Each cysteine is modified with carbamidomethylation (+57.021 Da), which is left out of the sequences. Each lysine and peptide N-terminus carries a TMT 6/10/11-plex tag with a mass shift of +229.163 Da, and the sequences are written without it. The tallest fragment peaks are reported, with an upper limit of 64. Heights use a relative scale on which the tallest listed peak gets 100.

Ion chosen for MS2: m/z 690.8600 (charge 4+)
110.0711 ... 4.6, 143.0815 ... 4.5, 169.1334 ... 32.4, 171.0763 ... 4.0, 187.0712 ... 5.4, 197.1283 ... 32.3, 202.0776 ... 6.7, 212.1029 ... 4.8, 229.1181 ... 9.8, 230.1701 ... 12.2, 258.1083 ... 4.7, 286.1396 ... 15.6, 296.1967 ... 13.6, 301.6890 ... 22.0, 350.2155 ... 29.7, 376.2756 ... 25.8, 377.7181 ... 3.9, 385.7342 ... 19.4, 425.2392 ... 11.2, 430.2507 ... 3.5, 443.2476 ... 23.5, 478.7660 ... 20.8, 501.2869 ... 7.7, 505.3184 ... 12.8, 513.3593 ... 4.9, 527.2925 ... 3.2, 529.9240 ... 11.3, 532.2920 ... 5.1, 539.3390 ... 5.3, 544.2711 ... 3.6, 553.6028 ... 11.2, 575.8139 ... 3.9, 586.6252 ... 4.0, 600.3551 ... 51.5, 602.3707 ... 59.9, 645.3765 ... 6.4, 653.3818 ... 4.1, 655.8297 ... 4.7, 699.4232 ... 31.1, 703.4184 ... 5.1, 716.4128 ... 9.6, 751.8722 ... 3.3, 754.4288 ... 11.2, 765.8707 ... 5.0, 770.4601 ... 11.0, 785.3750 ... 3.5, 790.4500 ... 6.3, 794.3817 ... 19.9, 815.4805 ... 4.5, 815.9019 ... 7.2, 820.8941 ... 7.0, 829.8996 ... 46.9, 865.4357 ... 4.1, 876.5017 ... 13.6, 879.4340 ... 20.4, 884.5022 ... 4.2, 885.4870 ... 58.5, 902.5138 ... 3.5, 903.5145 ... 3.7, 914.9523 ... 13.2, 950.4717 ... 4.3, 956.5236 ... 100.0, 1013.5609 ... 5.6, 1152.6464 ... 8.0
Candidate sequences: {"GLIFTN[Deamidated]HHCGYGAVAAASTPEK": "firm, 98%"}
Modifications: deamidation on N6
Elemental formula: C117[13C]8H192N30[15N]2O36S
Calculated monoisotopic mass: 2759.4107 Da
Cleavages seen: 16 of 21
Order taken from the database: G1-I3, F4-N6, G10-Y11
Fragment assignments:
602.3707	y3
829.8996	b13++
376.2756	y1
301.6890	y3++
879.4340	b14++
794.3817	b12++
286.1396	int(STP)
876.5017	b6
914.9523	b15++
505.3184	y2
230.1701	tag ion
529.9240	b12+++
553.6028	b13+++
820.8941	b13-H2O++
790.4500	y5
1013.5609	b7
703.4184	y4
765.8707	b11++
513.3593	b3
655.8297	b9++
110.0711	imm H
950.4717	b16++
865.4357	y15-H2O++
586.6252	b14+++
575.8139	b8++
785.3750	b12-H2O++

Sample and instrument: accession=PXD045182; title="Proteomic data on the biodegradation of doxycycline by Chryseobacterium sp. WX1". The analysed material came from Chryseobacterium sp. P567. Experimental condition: strain: WX1; material: cells; time: 24 h; medium: doxycycline degradation medium. Proteins were subjected to digestion with trypsin. Instrument: Orbitrap Exploris 480; fragmentation: HCD.